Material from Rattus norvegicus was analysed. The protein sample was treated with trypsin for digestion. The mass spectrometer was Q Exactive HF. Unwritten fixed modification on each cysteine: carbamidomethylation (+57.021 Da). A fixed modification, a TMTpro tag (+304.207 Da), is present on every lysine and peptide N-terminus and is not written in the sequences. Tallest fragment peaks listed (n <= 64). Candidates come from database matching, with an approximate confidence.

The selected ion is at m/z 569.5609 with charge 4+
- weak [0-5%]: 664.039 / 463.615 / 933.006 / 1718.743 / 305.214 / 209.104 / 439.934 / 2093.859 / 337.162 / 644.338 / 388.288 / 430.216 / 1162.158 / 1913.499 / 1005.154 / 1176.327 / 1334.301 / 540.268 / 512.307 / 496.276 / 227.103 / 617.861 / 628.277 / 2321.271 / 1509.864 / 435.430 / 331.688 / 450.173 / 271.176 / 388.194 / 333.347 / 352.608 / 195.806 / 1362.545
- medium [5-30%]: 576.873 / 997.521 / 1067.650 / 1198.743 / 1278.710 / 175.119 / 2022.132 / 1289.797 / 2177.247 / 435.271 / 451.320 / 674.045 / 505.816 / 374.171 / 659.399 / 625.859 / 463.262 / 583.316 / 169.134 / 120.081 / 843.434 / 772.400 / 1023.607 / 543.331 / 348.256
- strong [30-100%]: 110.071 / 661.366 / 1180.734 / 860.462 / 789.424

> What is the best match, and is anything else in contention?
* KGS(ph)FGLHAQPEFLR, probability 99%

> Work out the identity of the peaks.
H immonium (110.071), F immonium (120.081), y1 (175.119), internal-HA (209.104), internal-PE (227.103), y2-NH3 (271.176), intact tag (305.214), internal-HAQ (337.162), internal-PEF (374.171), y3 (435.271), b8^3 (496.276), b4-H3PO4^2 (505.816), b5^2 (583.316), y5-NH3 (644.338), b7-H3PO4^2 (659.399), y5 (661.366), y6-NH3 (772.400), y6 (789.424), y7-NH3 (843.434), y7 (860.462), y8 (997.521), b5-H3PO4 (1067.650), b6-H3PO4 (1180.734), b6 (1278.710)